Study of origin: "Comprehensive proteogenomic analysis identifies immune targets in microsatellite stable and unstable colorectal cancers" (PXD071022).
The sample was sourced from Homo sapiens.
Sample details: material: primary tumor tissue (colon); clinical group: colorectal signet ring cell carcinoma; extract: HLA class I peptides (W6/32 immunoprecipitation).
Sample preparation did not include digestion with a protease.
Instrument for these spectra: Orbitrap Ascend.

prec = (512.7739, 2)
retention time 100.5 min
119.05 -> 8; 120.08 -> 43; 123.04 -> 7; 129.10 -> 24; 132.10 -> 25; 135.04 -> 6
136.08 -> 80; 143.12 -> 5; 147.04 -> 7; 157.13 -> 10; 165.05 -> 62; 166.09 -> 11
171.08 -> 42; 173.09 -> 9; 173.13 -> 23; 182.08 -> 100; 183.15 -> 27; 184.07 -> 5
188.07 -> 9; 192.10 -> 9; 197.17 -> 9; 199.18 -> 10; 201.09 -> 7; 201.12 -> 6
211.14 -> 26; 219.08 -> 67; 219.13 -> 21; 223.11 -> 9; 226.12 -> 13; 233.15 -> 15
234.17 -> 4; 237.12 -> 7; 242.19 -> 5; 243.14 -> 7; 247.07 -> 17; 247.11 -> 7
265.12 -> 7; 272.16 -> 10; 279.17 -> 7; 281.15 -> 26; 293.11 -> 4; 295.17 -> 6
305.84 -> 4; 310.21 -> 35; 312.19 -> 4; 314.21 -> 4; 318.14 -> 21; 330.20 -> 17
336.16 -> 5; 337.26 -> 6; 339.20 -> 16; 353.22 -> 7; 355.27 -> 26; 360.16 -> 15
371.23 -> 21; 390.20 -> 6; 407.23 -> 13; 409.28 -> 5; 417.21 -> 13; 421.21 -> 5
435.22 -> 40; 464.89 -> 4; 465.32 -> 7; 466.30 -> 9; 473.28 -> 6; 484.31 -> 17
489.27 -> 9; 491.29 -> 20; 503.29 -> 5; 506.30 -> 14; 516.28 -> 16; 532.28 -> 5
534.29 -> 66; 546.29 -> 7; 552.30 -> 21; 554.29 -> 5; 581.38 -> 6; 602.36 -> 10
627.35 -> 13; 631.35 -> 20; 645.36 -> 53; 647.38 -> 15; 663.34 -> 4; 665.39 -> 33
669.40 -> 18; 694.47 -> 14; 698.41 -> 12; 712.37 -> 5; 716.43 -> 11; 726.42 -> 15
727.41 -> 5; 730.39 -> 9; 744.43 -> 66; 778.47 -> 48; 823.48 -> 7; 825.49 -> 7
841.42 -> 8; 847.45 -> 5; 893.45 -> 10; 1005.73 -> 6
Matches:
1. DMLLKEYL | confident
Calculated mass: 1023.5311 Da; Precursor error: +2.1 ppm; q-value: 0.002; Source protein: Programmed cell death protein 4 (PDCD4, Q53EL6); Residues: 332-339; Order taken from the database: D1-M2, K5-E6
Peak assignments: 132.10 (y1), 136.08 (imm Y), 219.08 (a2), 247.07 (b2), 295.17 (y2), 353.22 (internal LKE-H2O), 355.27 (internal LLK), 360.16 (b3), 371.23 (internal LKE), 421.21 (internal KEY), 484.31 (internal LLKE), 534.29 (y4-H2O), 552.30 (y4), 647.38 (y5-H2O), 665.39 (y5), 712.37 (b6-H2O), 730.39 (b6), 778.47 (y6), 893.45 (b7)